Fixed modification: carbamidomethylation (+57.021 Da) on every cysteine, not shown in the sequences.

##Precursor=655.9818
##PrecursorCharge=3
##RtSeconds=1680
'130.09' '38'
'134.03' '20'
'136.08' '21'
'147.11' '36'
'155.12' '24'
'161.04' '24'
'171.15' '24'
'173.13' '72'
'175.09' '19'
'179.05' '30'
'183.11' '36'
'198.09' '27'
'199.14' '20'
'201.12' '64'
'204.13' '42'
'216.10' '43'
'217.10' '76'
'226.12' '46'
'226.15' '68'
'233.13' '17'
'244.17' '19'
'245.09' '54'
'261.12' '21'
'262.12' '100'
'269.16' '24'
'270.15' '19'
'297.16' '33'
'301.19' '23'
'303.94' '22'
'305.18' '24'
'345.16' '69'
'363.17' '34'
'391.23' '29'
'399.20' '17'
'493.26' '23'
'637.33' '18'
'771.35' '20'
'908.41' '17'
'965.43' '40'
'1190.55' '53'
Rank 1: FNTVVTNPQGHYDTSTGK
Conf.: 99%
Precursor mass error: +0.4 ppm
Bond coverage: 10 of 17
Order taken from the database: F1-N2, V4-N7, P8-Q9, Y12-D13, T14-S15
Explained peaks:
130.09 → y1-17
136.08 → imm. Y
147.11 → y1
171.15 → int VV-28
173.13 → int TV-28
183.11 → int TV-18
198.09 → int NT-18
199.14 → int VV
201.12 → int TV
204.13 → y2
216.10 → int NT
226.12 → int PQ
245.09 → b2-17
262.12 → b2
305.18 → y3
345.16 → b3-18
363.17 → b3
493.26 → y5
771.35 → y7
908.41 → y8
965.43 → y9
1190.55 → y11

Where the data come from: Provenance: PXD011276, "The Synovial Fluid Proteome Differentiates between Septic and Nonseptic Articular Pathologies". Sample species: Equus caballus. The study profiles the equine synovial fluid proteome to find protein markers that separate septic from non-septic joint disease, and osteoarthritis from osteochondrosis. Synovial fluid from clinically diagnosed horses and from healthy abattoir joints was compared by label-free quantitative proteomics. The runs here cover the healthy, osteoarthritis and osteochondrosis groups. The sample: material: synovial fluid; health: osteochondrosis; extract: ProteoMiner low-abundance protein enrichment, on-bead tryptic digest. Digestion was done with trypsin. The measurements were made on Q Exactive.